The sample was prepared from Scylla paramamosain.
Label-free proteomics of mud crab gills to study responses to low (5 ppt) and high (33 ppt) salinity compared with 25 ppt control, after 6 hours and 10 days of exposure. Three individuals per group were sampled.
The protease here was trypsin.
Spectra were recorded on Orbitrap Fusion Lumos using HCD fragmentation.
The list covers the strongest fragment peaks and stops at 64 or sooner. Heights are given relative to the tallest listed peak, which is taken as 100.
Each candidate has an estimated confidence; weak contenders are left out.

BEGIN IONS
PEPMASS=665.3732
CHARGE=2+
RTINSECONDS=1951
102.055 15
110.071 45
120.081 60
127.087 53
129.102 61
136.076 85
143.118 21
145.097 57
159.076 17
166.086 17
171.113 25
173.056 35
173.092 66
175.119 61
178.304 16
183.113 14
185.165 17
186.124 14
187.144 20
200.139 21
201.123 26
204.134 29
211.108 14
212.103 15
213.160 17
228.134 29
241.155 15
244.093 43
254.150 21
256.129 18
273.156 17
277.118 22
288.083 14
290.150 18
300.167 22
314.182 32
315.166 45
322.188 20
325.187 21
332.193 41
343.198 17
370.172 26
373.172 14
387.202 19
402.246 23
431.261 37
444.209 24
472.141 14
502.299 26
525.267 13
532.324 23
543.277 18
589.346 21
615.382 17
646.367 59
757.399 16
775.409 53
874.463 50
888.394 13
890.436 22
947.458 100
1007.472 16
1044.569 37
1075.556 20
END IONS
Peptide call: TAIGLGSDLAVQGK (99%)
Modified residues: none
Chemical formula: C57H100N16O20
Intensity explained: 32%
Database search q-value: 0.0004
Residues the ladder does not order: T1-A2, G6-D8, G13-K14
Labelled peaks: {"b2": 173.09, "y1-H2O": 129.10, "a2": 145.10, "y9": 874.46, "y3-NH3": 315.17, "y3": 332.19, "y4": 431.26, "y11": 1044.57, "y3-H2O": 314.18, "internal GLG": 228.13, "y2": 204.13, "y5": 502.30, "b4-H2O": 325.19, "y6": 615.38, "b4": 343.20, "internal LGSD": 373.17, "y2-H2O": 186.12}